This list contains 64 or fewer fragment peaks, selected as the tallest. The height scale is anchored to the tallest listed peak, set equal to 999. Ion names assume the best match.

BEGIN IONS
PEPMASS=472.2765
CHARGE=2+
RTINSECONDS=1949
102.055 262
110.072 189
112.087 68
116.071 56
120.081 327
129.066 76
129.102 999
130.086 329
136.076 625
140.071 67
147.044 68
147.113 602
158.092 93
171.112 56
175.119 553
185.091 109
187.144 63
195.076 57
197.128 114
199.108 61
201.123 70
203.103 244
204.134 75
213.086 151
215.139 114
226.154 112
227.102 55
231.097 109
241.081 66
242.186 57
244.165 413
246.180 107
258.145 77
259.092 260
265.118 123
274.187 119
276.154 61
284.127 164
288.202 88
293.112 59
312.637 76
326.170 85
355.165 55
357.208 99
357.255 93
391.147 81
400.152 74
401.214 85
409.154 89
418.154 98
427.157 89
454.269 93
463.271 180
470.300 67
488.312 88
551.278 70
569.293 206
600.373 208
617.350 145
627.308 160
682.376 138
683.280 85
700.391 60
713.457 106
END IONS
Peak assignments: 102.06 = a1, 129.10 = y1-H2O, 130.09 = y1-NH3, 147.11 = y1, 203.10 = a2, 213.09 = b2-H2O, 226.15 = y2-H2O, 231.10 = b2, 244.17 = y2, 326.17 = b3-H2O, 357.26 = y3, 454.27 = b4-H2O, 463.27 = precursor-H2O^2, 470.30 = internal IKDL, 569.29 = b5-H2O, 600.37 = y5, 682.38 = b6-H2O, 700.39 = b6, 713.46 = y6
Best hit: ETIKDLPK, high
Elemental formula: C42H74N10O14
Calculated mass: 942.5386 Da
Share of listed intensity explained: 45%
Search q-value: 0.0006
Protein: TBC1 domain family member 9B (TBC1D9B, Q66K14)
Taxon: Homo sapiens
Precursor neutral mass: 942.538 Da
Stretches of unproven order: E1-T2, K4-D5

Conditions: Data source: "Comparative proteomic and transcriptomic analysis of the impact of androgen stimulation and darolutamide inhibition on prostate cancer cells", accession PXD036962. Organism: Homo sapiens. The proteins had been digested by trypsin. Run on Q Exactive Plus, fragmented with HCD.